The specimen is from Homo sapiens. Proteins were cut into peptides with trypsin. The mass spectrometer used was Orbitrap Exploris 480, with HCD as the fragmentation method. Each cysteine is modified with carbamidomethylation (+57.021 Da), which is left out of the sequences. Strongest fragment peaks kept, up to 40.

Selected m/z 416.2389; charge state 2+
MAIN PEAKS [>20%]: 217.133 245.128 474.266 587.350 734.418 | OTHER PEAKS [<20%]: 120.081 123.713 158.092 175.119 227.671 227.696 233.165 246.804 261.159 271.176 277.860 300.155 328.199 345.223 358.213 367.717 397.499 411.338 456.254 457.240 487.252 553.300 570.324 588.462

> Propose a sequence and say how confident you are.
PFLEGLR
Probability: 99%

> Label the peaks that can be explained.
{"120.081": "immonium F", "158.092": "y1-NH3", "175.119": "y1", "217.133": "a2", "233.165": "int FL-CO", "245.128": "b2", "261.159": "int FL", "271.176": "y2-NH3", "300.155": "int LEG", "328.199": "y3-NH3", "345.223": "y3", "358.213": "b3", "367.717": "y6++", "456.254": "y4-H2O", "457.240": "y4-NH3", "474.266": "y4", "487.252": "b4", "570.324": "y5-NH3", "587.350": "y5", "734.418": "y6"}

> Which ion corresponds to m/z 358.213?
That peak, m/z 358.213, is b3: the first 3 residues (PFL), charge 1+.

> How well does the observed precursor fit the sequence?
Error -2.2 ppm vs. calculated m/z 416.2398.

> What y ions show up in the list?
y1, y3, y4, y5 and y6.